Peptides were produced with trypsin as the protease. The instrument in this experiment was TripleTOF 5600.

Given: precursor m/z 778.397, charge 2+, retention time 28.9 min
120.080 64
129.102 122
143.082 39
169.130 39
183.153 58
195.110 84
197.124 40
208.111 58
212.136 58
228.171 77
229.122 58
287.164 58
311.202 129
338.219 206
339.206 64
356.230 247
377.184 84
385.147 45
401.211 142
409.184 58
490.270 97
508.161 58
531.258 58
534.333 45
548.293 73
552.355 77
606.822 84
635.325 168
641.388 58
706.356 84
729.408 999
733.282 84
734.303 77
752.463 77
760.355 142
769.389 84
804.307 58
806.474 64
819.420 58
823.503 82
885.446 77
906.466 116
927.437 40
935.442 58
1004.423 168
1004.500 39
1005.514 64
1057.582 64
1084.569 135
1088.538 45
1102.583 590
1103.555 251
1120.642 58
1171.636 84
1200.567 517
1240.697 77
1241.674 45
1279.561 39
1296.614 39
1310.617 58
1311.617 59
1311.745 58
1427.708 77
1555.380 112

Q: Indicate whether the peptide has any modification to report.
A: Yes, it is modified: phosphorylation on S12.

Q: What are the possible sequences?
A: KVQPVSLASFNS[+79.9663]AK [99%]

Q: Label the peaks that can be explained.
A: 729.408 = precursor-H3PO4++ | 1102.583 = y11-H3PO4 | 1200.567 = y11 | 356.230 = b3 | 338.219 = b3-H2O | 635.325 = y6-H3PO4 | 401.211 = y4-H3PO4 | 129.102 = y1-H2O | 906.466 = y9-H3PO4 | 769.389 = precursor-H2O++ | 706.356 = y7-H3PO4 | 733.282 = y6 | 1171.636 = b11 | 823.503 = b8 | 228.171 = b2 | 552.355 = b5 | 752.463 = b7 | 1427.708 = y13 | 548.293 = y5-H3PO4 | 120.080 = immonium F | 339.206 = b3-NH3 | 806.474 = b8-NH3 | 1311.617 = y12-NH3 | 819.420 = y8-H3PO4 | 1310.617 = y12-H2O | 385.147 = y3 | 534.333 = b5-H2O

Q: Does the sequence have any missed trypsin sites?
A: Count: 1. Location: after K1.

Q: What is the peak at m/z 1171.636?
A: Peak at m/z 1171.636, assigned b11: the first 11 residues (KVQPVSLASFN), charge 1+.